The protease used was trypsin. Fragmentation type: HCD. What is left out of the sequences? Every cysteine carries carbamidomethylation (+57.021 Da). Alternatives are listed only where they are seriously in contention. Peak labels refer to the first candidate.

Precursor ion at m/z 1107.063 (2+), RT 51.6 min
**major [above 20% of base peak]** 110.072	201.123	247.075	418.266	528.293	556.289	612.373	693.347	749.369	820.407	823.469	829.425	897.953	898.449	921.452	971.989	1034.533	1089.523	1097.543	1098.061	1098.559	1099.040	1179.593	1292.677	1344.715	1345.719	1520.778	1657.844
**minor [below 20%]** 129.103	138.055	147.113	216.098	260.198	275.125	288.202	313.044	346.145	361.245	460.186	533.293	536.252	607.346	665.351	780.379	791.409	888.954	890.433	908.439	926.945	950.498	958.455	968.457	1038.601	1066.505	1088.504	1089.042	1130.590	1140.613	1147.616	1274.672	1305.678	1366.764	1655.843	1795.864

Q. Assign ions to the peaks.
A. {"y1": 147.113, "y2": 260.198, "y3": 361.245, "y4": 418.266, "y5": 533.293, "y7": 749.369, "y8": 820.407, "y9": 921.452, "y10": 1034.533, "y11": 1147.616, "y15": 1520.778, "y16": 1657.844, "y16++": 829.425, "y17++": 897.953, "b2": 201.123, "b5": 556.289, "b6": 693.347, "b7": 780.379, "b8": 908.439, "b10": 1066.505, "b11": 1179.593, "b12": 1292.677, "b17": 1795.864, "b18++": 926.945, "y1-H2O": 129.103, "y11-NH3": 1130.590, "y17-H2O++": 888.954, "b8-H2O": 890.433, "b12-H2O": 1274.672, "b19-H2O++": 968.457, "a5": 528.293, "a6": 665.351, "p-H2O++": 1098.061, "p-NH3++": 1098.559, "internal SQ": 216.098, "internal HH": 275.125, "H immonium": 110.072, "y17++ M+1": 898.449}

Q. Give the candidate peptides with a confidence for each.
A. SLAFHHSQSALLTASEDGTLK
Conf.: 99%

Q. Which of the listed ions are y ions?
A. y1, y2, y3, y4, y5, y7, y8, y9, y10, y11, y15, y16 and y17.

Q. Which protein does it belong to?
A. Striatin-4 (STRN4, Q9NRL3), residues 443 to 463.

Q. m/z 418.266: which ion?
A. For m/z 418.266, the assignment is y4: the last 4 residues (GTLK), charge 1+.

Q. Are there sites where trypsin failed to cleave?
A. There are none.